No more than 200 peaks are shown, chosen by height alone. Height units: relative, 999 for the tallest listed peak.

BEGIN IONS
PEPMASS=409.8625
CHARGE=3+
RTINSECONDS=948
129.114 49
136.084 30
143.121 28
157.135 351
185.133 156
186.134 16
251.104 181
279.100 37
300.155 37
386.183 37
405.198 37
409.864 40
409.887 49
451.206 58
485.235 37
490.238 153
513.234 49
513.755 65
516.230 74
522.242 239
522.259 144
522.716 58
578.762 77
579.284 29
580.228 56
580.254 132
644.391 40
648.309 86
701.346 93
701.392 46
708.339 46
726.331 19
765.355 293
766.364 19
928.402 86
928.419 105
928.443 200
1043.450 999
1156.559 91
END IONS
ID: ALDYGKEM(+15.99)ER [confident]
Modified residues: oxidation on M8
Error: +4.5 ppm
Matched intensity: 68%
Bonds covered: 7 of 9
Measured neutral mass: 1226.566 Da
Fragment assignments:
- imm. R, 129.114
- a2, 157.135
- b2, 185.133
- b2 iso1, 186.134
- int DY-CO, 251.104
- int DY, 279.100
- b3, 300.155
- y9+++, 386.183
- precursor+++, 409.864
- y3, 451.206
- y8-H2O++, 513.234
- y8++, 522.242
- y9++, 578.762
- y4, 580.228
- y5, 708.339
- y6, 765.355
- y6 iso1, 766.364
- y7, 928.419
- y8, 1043.450
- y9, 1156.559

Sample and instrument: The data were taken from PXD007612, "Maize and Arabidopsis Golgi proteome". Species in the dataset: Arabidopsis thaliana and Zea mays. For digestion, trypsin was used. Data were collected on TripleTOF 5600.